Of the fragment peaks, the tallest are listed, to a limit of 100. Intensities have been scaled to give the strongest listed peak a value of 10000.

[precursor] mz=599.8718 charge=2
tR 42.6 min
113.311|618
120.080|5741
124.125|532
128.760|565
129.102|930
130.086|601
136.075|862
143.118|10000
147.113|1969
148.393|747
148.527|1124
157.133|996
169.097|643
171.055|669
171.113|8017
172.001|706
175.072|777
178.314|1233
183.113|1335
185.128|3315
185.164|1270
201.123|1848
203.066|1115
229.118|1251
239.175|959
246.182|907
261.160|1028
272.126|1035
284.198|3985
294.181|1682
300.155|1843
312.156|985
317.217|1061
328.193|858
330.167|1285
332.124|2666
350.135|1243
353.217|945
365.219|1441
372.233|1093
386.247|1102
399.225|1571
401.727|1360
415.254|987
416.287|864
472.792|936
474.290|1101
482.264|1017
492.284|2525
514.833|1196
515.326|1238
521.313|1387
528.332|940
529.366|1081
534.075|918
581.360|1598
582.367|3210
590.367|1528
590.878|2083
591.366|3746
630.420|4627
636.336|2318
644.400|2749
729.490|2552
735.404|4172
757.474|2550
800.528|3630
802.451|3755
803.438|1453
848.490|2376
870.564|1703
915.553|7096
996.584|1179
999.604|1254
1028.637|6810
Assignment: AVLDAVTLVAVK
Confidence in the match: high
Competing matches: -
Precursor error: -3.5 ppm | Bonds covered: 10 of 11 | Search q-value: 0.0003 | Residues whose order the peaks leave open: A1-V2
Annotated peaks:
- 147.113: y1
- 246.182: y2
- 317.217: y3
- 416.287: y4
- 529.366: y5
- 630.420: y6
- 729.490: y7
- 800.528: y8
- 915.553: y9
- 1028.637: y10
- 171.113: b2
- 284.198: b3
- 399.225: b4
- 129.102: y1-18
- 130.086: y1-17
- 143.118: a2
- 591.366: precursor-17^2+
- 183.113: internal VT-18
- 201.123: internal VT
- 229.118: internal LD
- 300.155: internal LDA

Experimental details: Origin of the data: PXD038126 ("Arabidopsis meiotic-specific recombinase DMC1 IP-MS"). The sample originates from Arabidopsis thaliana. Sample conditions: treatment: anti-FLAG immunoprecipitation. Proteolysis: trypsin. Tandem mass spectra were obtained on Orbitrap Fusion Lumos by means of HCD fragmentation.